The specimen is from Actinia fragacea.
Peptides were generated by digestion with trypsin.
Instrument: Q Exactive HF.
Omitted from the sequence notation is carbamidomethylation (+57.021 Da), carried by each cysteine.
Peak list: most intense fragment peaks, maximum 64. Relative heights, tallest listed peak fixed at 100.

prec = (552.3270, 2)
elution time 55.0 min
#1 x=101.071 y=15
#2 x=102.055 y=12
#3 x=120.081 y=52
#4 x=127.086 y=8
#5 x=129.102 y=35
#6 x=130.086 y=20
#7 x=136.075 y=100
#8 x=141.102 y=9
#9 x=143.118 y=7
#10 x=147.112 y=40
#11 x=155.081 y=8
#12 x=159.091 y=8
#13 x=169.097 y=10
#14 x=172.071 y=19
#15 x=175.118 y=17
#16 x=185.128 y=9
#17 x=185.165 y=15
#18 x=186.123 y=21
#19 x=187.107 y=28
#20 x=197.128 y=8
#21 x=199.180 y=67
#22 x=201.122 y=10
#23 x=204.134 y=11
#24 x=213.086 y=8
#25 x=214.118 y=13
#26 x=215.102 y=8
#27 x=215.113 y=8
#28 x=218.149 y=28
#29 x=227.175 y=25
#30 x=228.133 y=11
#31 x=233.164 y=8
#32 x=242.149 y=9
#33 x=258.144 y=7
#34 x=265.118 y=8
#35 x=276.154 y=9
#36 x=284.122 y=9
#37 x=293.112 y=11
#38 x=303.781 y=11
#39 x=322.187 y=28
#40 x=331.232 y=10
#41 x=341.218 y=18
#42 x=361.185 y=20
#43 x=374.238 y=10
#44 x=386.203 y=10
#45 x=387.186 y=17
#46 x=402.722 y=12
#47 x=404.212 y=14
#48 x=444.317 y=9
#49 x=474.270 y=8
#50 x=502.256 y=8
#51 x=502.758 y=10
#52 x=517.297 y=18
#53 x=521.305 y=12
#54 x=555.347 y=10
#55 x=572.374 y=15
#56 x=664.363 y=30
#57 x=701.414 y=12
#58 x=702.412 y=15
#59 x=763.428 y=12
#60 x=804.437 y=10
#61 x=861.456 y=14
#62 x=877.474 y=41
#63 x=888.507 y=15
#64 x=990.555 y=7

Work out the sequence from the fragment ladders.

Charge 2+ and m/z 552.3270 put the neutral mass of the precursor at 1102.639 Da.

Starting from water plus a proton (19.018), the y series reads from the C-terminus:
y1 147.112: +128.094 = K
y2 276.154: +129.042 = E
y3 404.212: +128.058 = Q
y4 517.297: +113.085 = L/I
y5 664.363: +147.066 = F
y6 763.428: +99.065 = V
y7 877.474: +114.046 = N
y8 990.555: +113.081 = L/I
Subtracting the last y ion from MH+: 113.09 = L/I

b ladder (N-terminus first), start = proton (1.007):
b2 227.175: +226.168 = possibly L/I + L/I
b3 341.218: +114.043 = N

The spectrum is assigned to LLNVFIQEK, calculated mass 1102.639 Da. Telling L from I takes more than these masses.

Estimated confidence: 99%
Peaks accounted for: a2 = 199.180 | imm(F) = 120.081 | y7 = 877.474 | y1 = 147.112 | y1-H2O = 129.102 | y5 = 664.363 | b2 = 227.175 | y1-NH3 = 130.086 | internal NVF = 361.185 | y4 = 517.297 | b3 = 341.218 | y3-NH3 = 387.186 | imm(Q) = 101.071 | y3 = 404.212 | imm(E) = 102.055 | y6 = 763.428 | y3-H2O = 386.203 | y2 = 276.154 | internal LNVF = 474.270 | y2-H2O = 258.144 | y8 = 990.555